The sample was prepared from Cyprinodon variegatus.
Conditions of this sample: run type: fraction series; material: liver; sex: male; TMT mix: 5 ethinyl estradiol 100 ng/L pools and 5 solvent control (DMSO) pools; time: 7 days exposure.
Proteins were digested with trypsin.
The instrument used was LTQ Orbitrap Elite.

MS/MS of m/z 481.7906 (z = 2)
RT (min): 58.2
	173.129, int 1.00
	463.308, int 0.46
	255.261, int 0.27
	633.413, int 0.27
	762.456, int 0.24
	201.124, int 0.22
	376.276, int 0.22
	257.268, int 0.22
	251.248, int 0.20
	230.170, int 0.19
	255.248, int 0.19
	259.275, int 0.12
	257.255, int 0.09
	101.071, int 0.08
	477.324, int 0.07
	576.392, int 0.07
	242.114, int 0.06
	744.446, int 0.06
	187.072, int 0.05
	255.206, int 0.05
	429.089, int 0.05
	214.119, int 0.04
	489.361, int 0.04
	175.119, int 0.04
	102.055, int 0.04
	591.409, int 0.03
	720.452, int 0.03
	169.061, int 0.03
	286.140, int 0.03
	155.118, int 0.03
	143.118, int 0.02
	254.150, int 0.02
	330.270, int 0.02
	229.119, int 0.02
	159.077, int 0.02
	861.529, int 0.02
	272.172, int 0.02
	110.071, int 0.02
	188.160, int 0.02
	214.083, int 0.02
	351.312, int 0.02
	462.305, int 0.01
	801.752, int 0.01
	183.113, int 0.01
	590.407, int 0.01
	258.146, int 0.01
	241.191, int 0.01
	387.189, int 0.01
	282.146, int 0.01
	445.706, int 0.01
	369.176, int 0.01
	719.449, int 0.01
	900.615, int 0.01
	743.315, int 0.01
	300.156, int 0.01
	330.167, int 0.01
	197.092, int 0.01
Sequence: TVEGLSK(tmt)
Confidence in the match: almost certain
Modified residues: a TMT 6/10/11-plex tag on K7; Chemical formula: C39[13C]4H76N9[15N]O14; Monoisotopic mass: 961.5647 Da; Backbone bonds with an ion: 6 of 6; Protein: Protein disulfide-isomerase A4 (A0A3Q2CL01); Protein positions: 615-621
Assignments: {"376.276": "y1 +K(tmt)", "463.308": "y2 +S", "576.392": "y3 +L", "633.413": "y4 +G", "762.456": "y5 +E", "861.529": "y6 +V", "201.124": "b2 +TV", "330.167": "b3 +E", "387.189": "b4 +G", "744.446": "y5-H2O", "183.113": "b2-H2O", "369.176": "b4-H2O", "173.129": "a2", "159.077": "internal EG-CO", "169.061": "internal EG-H2O", "187.072": "internal EG", "229.119": "internal VE", "258.146": "internal GLS", "282.146": "internal EGL-H2O", "286.140": "internal VEG", "300.156": "internal EGL", "102.055": "E immonium", "230.170": "tag ion"}